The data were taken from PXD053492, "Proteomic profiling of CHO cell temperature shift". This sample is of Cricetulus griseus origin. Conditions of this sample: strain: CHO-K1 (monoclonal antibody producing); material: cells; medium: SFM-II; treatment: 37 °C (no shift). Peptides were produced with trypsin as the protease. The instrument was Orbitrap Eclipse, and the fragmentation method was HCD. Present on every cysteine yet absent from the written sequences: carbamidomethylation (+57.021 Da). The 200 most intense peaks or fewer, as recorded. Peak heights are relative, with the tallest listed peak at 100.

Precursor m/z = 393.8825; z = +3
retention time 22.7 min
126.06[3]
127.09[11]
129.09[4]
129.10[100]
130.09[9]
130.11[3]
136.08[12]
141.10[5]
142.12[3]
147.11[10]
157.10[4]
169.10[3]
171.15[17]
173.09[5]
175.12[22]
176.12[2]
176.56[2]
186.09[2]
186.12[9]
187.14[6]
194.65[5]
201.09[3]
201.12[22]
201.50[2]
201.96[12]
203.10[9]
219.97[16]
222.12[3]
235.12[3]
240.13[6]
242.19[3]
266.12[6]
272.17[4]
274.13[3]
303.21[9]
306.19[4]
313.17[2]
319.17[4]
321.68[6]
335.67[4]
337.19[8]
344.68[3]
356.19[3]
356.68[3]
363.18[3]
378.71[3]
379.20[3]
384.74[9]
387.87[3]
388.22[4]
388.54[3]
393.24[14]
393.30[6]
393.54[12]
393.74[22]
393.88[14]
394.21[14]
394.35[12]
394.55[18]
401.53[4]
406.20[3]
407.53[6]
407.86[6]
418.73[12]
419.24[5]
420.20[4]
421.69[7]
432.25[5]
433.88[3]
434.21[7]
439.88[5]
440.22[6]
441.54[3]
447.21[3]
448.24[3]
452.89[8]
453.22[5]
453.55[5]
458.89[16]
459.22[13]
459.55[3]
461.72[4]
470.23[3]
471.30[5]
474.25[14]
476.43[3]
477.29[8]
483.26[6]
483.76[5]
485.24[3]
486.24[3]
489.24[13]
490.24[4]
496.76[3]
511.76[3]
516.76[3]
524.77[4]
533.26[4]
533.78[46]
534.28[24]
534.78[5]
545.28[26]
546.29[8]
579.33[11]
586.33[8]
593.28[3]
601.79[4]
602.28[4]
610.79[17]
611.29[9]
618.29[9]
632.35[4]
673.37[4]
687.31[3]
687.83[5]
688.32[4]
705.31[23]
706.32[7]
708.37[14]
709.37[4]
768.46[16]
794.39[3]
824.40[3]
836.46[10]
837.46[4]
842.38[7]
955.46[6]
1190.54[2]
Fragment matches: 175.12 y1 +R | 303.21 y2 +K | 432.25 y3 +E | 579.33 y4 +F | 708.37 y5 +E | 836.46 y6 +K | 418.73 y6^2 | 483.26 y7^2 +E | 533.78 y8^2 +T | 356.19 y8^3 | 474.25 y7-H2O^2 | 524.77 y8-H2O^2 | 187.14 a2 | 176.12 y1+i | 419.24 y6^2+i | 483.76 y7^2+i | 534.28 y8^2+i | 534.78 y8^2+2i | 709.37 y5+i | 837.46 y6+i
Ranking:
1. ITEKEFEKR, probability 99%
Mods: none | Calculated mass: 1178.6295 Da | Precursor mass error: -3.3 ppm | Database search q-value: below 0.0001 | Source protein: ATP-dependent RNA helicase (Ddx55, G3HX41) | Residues: 569-577 | Precursor neutral mass: 1178.626 Da | Residues whose order the peaks leave open: none
Probable second peptide in the scan: VVGPHQLHSEANER, 4+, precursor 393.95. Ions: 489.24 y4 | 705.31 y6 | 842.38 y7 | 955.46 y8